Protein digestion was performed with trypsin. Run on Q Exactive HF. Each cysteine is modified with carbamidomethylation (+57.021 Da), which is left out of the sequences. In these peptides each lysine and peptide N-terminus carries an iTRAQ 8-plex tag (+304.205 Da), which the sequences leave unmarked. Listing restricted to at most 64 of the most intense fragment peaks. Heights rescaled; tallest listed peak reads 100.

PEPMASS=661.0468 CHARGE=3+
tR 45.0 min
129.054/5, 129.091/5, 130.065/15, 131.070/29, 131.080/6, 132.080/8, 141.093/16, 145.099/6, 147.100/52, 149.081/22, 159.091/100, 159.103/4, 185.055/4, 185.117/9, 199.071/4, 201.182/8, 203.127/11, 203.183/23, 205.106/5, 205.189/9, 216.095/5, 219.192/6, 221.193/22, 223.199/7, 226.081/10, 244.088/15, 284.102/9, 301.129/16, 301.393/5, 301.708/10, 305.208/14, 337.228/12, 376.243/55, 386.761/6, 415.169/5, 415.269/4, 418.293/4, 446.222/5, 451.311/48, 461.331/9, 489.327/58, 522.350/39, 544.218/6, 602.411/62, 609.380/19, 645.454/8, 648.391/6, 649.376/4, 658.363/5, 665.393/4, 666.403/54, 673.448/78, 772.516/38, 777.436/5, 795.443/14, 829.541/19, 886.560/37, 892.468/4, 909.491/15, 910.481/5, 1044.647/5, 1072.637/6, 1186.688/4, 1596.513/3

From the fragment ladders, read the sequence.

The precursor sits at m/z 661.0468 with charge 3+, so the neutral mass is 1980.119 Da.

From the C-terminus, the y series, with water plus one proton (19.018) as its origin:
y1 451.311: +432.293 = K(+304.21)
y2 522.350: +71.039 = A
y3 609.380: +87.030 = S
y4 666.403: +57.023 = G
y5 795.443: +129.040 = E
y6 909.491: +114.048 = N
What remains between the final y ion and the whole peptide (MH+)? 1071.63 = an unread stretch

b ladder from the N-terminus, baseline proton = 1.007:
b1 376.243: +375.236 = A with the terminal +304.21
b2 489.327: +113.084 = L/I
b3 602.411: +113.084 = L/I
b4 673.448: +71.037 = A
b5 772.516: +99.068 = V
b6 829.541: +57.025 = G
b7 886.560: +57.019 = G
b8 1072.637: +186.077 = W
b9 1186.688: +114.051 = N

Sequence matched: AILAVGGWNEGSAK (theoretical mass 1980.125 Da). Caveat: nothing in these steps tells L from I.

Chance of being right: 0.99
Fragment matches:
imm(W)	159.091
internal GSA	216.095
internal NE-H2O	226.081
internal NE	244.088
internal WN	301.129
tag ion	305.208
b1	376.243
internal GGWN	415.169
y1	451.311
a2	461.331
b2	489.327
y2	522.350
b3	602.411
y3	609.380
a4	645.454
y4-H2O	648.391
y4-NH3	649.376
y4	666.403
b4	673.448
b5	772.516
y5-H2O	777.436
y5	795.443
b6	829.541
b7	886.560
y6-NH3	892.468
y6	909.491
a8	1044.647
b8	1072.637
b9	1186.688